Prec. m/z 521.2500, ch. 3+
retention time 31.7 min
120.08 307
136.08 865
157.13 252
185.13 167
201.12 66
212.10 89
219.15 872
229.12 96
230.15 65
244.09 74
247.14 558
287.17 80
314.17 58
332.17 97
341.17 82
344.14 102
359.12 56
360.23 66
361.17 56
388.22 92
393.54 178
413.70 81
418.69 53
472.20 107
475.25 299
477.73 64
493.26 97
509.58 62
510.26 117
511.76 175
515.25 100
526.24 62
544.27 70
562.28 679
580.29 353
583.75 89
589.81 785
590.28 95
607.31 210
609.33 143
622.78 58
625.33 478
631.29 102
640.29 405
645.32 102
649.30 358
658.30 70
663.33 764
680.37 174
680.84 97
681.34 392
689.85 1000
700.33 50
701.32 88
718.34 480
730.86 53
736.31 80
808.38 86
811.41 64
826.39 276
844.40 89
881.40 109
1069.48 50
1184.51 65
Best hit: FVLDDQYTSSTGTK (0.99)
Modifications: none; Error: -1.7 ppm; Share of listed intensity explained: 61%; Cleavages seen: 8 of 13; Measured neutral mass: 1560.728 Da
Ion assignments: 120.08: immonium F, 136.08: immonium Y, 201.12: int LD-CO, 219.15: a2+, 229.12: int LD, 230.15: y2-H2O+, 244.09: int DQ, 247.14: b2+, 287.17: y3-H2O+, 332.17: y7-H2O++, 341.17: y7++, 344.14: int LDD, 359.12: int DDQ, 360.23: b3+, 388.22: y4-H2O+, 413.70: y8-H2O++, 472.20: int LDDQ, 475.25: b4+, 477.73: y9-H2O++, 493.26: y5+, 515.25: p-H2O+++, 562.28: y6-H2O+, 580.29: y6+, 590.28: b5+, 649.30: y12-H2O++, 658.30: y12++, 663.33: y7-H2O+, 681.34: y7+, 700.33: b6-H2O+, 701.32: b6-NH3+, 718.34: b6+, 826.39: y8-H2O+, 844.40: y8+, 881.40: b7+, 1069.48: b9+, 1184.51: y11-H2O+

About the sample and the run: The spectra were recorded with HCD fragmentation. These are synthetic peptides, not a digest.